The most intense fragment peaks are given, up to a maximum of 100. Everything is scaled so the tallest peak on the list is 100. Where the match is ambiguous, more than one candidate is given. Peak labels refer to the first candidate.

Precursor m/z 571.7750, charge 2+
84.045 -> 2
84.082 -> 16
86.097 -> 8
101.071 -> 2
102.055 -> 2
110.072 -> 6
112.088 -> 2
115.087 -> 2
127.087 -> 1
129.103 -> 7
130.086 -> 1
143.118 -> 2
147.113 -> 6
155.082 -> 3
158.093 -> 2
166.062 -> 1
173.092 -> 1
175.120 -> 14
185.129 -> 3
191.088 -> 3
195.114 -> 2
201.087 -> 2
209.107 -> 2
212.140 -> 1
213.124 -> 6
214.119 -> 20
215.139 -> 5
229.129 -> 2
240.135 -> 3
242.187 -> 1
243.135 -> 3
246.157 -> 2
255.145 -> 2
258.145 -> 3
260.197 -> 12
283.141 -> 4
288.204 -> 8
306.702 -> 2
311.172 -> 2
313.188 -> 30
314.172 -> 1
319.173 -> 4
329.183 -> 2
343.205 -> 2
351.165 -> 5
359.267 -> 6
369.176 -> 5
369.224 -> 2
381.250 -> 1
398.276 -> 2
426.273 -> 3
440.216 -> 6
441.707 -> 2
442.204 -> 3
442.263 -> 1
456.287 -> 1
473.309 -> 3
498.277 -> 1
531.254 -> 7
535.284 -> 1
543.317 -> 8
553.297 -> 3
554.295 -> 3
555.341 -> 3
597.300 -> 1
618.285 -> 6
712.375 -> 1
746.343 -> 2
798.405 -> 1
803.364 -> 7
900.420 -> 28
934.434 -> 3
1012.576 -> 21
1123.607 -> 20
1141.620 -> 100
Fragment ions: 175.120 y1, 319.173 y3, 531.254 y5, 618.285 y6, 746.343 y7, 803.364 y8, 900.420 y9, 243.135 b2, 158.093 y1-NH3, 441.707 y9-H2O++, 442.204 y9-NH3++, 215.139 a2, 84.045 imm. E-H2O, 86.097 imm. L/I, 101.071 imm. Q, 102.055 imm. E, 112.088 imm. R-NH3
Peptide candidates:
1) LEPGQSPDGSR | 0.99
Mods: none
Chemical formula: C46H75N15O19
Precursor mass error: -0.8 ppm
Cleavages seen: 7 of 10
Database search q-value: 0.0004
From protein: NAD(P)H dehydrogenase (Quinone) (lpdA, A0ABY3Z1J6)
Protein positions: 151-161
Species: Streptomyces rimosus

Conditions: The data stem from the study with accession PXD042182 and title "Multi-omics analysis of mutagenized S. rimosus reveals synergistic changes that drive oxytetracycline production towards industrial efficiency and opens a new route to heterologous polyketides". In terms of species, the sample is from Streptomyces rimosus subsp. rimosus. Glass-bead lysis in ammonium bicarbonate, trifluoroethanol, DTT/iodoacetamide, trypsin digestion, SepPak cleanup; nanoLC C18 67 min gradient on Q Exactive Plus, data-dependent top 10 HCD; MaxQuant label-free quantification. Sample conditions: material: cells. enzyme=trypsin. The peak lists were processed by MaxQuant, which moves fragments of known charge to their 1+ m/z.